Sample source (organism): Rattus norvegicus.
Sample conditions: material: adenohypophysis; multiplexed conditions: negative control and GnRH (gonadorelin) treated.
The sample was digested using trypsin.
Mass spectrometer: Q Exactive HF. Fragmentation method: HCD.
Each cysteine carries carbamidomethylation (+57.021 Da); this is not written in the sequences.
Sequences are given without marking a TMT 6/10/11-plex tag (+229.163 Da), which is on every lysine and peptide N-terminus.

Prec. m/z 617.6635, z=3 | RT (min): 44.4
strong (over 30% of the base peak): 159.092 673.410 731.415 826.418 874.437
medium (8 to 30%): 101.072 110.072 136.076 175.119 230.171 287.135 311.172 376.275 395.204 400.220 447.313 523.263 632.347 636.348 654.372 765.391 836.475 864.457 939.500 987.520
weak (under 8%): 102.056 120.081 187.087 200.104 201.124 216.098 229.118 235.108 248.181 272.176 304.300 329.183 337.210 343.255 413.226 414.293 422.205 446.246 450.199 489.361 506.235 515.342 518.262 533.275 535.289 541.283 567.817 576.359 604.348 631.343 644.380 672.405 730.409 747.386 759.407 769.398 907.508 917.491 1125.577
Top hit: IATEDDLVEIQGYR
P(correct): 99%
Molecular formula: C78[13C]4H132N19[15N]O28
Calculated monoisotopic mass: 1849.9624 Da
Precursor error: +3.4 ppm
Cleavages seen: 12 of 13
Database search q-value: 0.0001
Organism: Rattus norvegicus
Residues whose order the peaks leave open: G12-Y13
Peak labels: 874.437 is b6, 731.415 is a5, 765.391 is y6, 987.520 is b7, 636.348 is y5, 101.072 is Imm-Q, 175.119 is y1, 230.171 is intact tag, 864.457 is y7, 136.076 is Imm-Y, 523.263 is y4, 395.204 is y3, 644.380 is b4, 759.407 is b5, 747.386 is y6-H2O, 102.056 is Imm-E, 414.293 is b2, 343.255 is b1, 515.342 is b3, 506.235 is y4-NH3